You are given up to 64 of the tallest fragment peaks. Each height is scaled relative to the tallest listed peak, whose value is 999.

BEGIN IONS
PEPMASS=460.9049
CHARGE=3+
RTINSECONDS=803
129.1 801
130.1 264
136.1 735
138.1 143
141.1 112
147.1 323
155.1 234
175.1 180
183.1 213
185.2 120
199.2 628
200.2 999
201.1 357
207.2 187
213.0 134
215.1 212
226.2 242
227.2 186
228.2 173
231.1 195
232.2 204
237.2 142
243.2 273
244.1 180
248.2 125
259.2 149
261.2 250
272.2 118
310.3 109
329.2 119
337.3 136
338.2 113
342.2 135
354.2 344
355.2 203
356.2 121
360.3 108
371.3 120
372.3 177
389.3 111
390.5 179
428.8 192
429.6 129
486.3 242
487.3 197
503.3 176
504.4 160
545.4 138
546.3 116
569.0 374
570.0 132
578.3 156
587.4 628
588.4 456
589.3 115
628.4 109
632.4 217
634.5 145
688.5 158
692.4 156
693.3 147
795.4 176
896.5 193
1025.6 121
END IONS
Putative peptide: IIEETYENKNK (near certain, 99%)
Modifications: none
Molecular formula: C60H97N15O22
Theoretical neutral mass: 1379.6933 Da
Error: -0.3 ppm
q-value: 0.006
Observed mass: 1379.693 Da
Assigned peaks: 129.1 is y1-H2O; 136.1 is Imm-Y; 147.1 is y1; 199.2 is a2; 261.2 is y2; 371.3 is y3-H2O; 389.3 is y3; 503.3 is y4; 632.4 is y5; 634.5 is y10++; 795.4 is y6; 896.5 is y7; 1025.6 is y8

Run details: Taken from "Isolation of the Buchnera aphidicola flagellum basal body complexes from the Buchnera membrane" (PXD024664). This sample is of Buchnera aphidicola str. APS (Acyrthosiphon pisum) origin. Tests a procedure to isolate flagellum basal body complexes from the membrane of the aphid endosymbiont Buchnera aphidicola. Samples were taken at five successive purification steps (lysate, pH 10, first spin, third spin, final pellet) and analysed by proteomics to follow the enrichment of flagellum-related proteins. Recorded for this sample: strain: APS (symbiont of Acyrthosiphon pisum); material: Buchnera cells isolated from pea aphids; host: Acyrthosiphon pisum line LSR1, 4th instar. The enzyme used for digestion was trypsin. Data acquired on Orbitrap Fusion. Fragment m/z values are accurate only to about 0.5.